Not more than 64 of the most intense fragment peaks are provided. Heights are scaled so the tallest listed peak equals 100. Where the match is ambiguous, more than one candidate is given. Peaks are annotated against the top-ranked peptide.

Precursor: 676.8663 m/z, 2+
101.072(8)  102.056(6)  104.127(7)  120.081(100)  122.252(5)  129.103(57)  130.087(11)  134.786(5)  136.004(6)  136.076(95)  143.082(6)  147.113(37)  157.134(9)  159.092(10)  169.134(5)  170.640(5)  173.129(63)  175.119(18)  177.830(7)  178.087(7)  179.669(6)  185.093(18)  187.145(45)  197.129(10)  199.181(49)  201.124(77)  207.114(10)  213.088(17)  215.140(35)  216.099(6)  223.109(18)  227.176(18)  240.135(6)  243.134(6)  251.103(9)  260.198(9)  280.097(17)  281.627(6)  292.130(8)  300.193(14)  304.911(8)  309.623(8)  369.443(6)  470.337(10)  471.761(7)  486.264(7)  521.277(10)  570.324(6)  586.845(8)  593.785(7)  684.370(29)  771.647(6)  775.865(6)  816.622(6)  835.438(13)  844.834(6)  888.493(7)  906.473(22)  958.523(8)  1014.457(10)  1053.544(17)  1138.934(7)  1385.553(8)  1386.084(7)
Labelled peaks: y1 +K at 147.113, y2 +I at 260.198, y4 +SC(pam) at 521.277, y7 +NSI at 835.438, y8 +A at 906.473, y9 +F at 1053.544, b2 +SL at 201.124, b3 +V at 300.193, y1-H2O at 129.103, y1-NH3 at 130.087, a2 at 173.129, immonium F at 120.081
Interpretation: SLVFANSISC(pam)IK [75%]; alternatively another sequence or form [25%]
Measured neutral mass: 1351.718 Da

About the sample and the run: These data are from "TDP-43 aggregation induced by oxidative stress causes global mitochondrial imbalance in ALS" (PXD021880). Sample organism: Mus musculus. Digestion enzyme: trypsin. Spectrometer: Q Exactive HF. Where isotope peaks gave a fragment's charge, it was converted to its singly charged m/z.